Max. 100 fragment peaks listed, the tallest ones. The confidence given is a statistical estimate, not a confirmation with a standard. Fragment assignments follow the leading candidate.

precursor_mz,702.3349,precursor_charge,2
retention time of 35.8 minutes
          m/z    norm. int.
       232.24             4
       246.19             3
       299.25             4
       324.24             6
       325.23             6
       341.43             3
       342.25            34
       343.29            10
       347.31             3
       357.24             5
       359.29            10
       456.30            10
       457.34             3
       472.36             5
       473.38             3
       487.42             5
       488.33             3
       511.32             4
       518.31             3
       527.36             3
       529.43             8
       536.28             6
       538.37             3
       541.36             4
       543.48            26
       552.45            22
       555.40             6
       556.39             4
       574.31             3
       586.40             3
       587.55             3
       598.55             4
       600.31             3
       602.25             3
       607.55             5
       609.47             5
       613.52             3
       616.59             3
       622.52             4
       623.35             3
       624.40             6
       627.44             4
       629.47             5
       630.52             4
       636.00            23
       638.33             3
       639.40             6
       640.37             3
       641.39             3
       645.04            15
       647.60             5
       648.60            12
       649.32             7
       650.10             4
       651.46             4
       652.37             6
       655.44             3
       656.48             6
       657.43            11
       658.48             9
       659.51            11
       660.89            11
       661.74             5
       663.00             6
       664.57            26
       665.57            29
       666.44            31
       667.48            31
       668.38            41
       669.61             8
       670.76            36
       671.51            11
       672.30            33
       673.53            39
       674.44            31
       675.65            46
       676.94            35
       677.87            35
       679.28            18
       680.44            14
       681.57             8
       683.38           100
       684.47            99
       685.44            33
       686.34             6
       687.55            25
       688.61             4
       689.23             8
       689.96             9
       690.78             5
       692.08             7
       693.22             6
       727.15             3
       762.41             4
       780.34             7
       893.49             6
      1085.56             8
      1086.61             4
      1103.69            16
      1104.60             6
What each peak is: 511.32 [b_5]; 518.31 [y_4-H2O]; 536.28 [y_4]; 543.48 [y_9-H2O²⁺]; 552.45 [y_9²⁺]; 624.40 [b_6]; 636.00 [y_11-H2O²⁺]; 645.04 [y_11²⁺]; 651.46 [y_5]; 762.41 [y_6-H2O]; 780.34 [y_6]; 893.49 [y_7]; 1085.56 [y_9-H2O]; 1103.69 [y_9]; 1104.60 [y_9 13C]
Peptide: DGQPLLEDDHHK (90%)
Modifications: none
Monoisotopic mass: 1402.6477 Da
Precursor error: +5.4 ppm
Matched intensity: 13%
Bonds covered: 6 of 11
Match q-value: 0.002
Protein match: Hemicentin-1 (HMCN1, Q96RW7)
Measured neutral mass: 1402.655 Da
Order taken from the database: G2-Q3, P4-L5, D9-K12

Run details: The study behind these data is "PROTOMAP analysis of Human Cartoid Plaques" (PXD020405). The sample originates from Homo sapiens. Sample conditions: material: carotid atherosclerotic plaque tissue; clinical group: carotid atherosclerosis; method: SDS-PAGE in-gel tryptic digest, label-free LC-MS/MS; fraction: gel band 1. The protein sample was treated with trypsin for digestion. Fragmentation by CID. Fragment m/z values are accurate only to about 0.5.